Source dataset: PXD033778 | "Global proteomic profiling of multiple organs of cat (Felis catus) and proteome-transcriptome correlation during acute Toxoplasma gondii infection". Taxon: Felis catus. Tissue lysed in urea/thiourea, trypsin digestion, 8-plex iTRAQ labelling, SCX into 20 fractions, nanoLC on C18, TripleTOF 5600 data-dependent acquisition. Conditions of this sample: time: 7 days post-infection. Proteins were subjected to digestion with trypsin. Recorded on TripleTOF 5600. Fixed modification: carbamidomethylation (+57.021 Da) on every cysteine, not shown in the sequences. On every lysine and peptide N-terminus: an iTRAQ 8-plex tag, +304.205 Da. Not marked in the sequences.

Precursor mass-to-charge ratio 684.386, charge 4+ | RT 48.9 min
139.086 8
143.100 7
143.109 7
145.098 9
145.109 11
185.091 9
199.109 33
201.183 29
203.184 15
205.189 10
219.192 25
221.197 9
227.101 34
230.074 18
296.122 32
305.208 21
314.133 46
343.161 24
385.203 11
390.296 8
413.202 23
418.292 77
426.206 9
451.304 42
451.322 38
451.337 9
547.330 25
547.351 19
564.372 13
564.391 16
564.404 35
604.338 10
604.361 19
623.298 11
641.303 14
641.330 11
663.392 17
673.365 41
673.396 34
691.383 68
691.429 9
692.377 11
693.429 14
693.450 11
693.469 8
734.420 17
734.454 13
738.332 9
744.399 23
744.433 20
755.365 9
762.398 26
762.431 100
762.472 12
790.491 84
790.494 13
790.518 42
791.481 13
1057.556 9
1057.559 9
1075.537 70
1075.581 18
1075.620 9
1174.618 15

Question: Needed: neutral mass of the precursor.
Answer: 2733.515 Da; that is (m/z − 1.00728) times 4.

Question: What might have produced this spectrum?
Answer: LEGSAPTDVLDNLTTIPELK (99%)

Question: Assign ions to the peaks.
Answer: b5 at 762.43; b1 at 418.29; b8 at 1075.54; b4 at 691.38; internal PTD at 314.13; y1 at 451.32; y2 at 564.40; internal PTD-H2O at 296.12; b2 at 547.33; internal LDN at 343.16; internal PTDV at 413.20; b5-H2O at 744.43; b3 at 604.36; a4 at 663.39; b9 at 1174.62; y4 at 790.49; y3 at 693.45; b8-H2O at 1057.56; y17-NH3++ at 1057.56; a1 at 390.30

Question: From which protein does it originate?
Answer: PH domain-containing protein (FERMT3, A0ABI8AMF2), residues 334 to 353.

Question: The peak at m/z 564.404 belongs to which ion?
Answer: What appears at m/z 564.404 is y2, namely the last 2 residues (LK), charge 1+.

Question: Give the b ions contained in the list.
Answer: b1, b2, b3, b4, b5, b8 and b9.

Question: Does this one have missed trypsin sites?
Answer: No site was missed.